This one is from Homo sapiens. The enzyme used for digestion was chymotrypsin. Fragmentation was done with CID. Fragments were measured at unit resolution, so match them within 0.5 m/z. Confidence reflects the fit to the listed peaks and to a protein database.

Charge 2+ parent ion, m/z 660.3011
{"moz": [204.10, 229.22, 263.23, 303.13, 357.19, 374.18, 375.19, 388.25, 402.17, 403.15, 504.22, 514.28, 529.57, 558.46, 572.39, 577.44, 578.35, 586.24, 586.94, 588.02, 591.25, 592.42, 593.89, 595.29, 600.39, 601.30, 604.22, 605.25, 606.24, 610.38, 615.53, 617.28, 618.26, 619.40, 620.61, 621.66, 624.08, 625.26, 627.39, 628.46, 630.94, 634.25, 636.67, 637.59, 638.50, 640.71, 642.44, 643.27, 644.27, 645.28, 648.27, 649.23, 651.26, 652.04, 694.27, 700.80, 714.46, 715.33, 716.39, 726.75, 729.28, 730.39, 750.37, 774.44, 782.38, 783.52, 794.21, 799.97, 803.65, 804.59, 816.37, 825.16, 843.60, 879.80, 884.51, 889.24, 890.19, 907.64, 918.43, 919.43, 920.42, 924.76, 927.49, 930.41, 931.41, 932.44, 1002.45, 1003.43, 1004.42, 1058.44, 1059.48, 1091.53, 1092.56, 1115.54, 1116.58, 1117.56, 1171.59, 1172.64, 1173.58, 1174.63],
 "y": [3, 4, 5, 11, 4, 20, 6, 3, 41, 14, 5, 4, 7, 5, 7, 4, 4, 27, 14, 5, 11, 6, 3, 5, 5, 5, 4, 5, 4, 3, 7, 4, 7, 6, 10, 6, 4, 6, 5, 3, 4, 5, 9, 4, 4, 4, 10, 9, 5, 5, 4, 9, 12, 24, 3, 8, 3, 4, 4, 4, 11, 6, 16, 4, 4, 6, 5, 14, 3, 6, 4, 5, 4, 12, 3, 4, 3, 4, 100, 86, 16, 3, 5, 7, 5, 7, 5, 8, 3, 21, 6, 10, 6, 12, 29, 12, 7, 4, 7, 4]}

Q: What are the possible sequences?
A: GMNVPTESGELW (confidence 95%)

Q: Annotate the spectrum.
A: b3 303.13; a4 374.18; b4 402.17; b4 M+1 403.15; y4 504.22; y5 591.25; b6 600.39; parent-H2O++ 651.26; b7 729.28; b7 M+1 730.39; b8 816.37; y8 918.43; b10 1002.45; b11 1115.54

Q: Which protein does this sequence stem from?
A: Pepsin A-5 (PGA5, P0DJD9), residues 350 to 361.